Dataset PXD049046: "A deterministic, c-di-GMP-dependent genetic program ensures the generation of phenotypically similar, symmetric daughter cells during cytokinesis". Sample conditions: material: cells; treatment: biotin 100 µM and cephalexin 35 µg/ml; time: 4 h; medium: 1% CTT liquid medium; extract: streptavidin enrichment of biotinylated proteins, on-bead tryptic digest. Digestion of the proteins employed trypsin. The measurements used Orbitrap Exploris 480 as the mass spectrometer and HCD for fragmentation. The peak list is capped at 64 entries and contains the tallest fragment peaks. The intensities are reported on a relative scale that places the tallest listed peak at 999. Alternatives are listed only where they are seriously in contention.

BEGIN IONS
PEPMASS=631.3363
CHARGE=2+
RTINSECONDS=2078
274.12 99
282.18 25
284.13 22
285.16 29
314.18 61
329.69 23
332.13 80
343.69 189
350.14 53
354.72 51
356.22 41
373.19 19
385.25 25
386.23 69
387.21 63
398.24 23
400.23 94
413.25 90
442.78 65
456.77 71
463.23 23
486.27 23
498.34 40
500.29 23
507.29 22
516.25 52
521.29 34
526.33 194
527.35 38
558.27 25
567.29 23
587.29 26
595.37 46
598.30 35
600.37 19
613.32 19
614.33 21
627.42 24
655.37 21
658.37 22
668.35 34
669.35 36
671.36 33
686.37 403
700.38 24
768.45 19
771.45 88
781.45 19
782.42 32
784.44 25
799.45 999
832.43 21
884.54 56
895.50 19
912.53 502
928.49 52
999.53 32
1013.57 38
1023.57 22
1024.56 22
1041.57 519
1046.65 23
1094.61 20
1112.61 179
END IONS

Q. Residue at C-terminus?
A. Methionine [M].

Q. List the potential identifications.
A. KGQVLC(cam)IIEAM
ID confidence: very high, 99%

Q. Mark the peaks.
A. int LC(cam) (274.12), int GQV (285.16), y3-18 (332.13), b6^2 (343.69), y3 (350.14), int IIE (356.22), int VLC(cam) (373.19), a4 (385.25), int LC(cam)I (387.21), int GQVL (398.24), b7^2 (400.23), b4 (413.25), b8^2 (456.77), y4 (463.23), int VLC(cam)I (486.27), a5 (498.34), int LC(cam)II (500.29), int C(cam)IIE (516.25), b9^2 (521.29), b5 (526.33), a6 (658.37), b6-18 (668.35), b6 (686.37), a7 (771.45), b7-18 (781.45), b7-17 (782.42), b7 (799.45), a8 (884.54), b8 (912.53), b9-18 (1023.57), b9-17 (1024.56), b9 (1041.57), b10 (1112.61)

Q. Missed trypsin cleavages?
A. It contains 1, located after K1.

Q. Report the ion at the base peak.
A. The signal at m/z 799.45 corresponds to b7, namely the first 7 residues (KGQVLCI), charge 1+.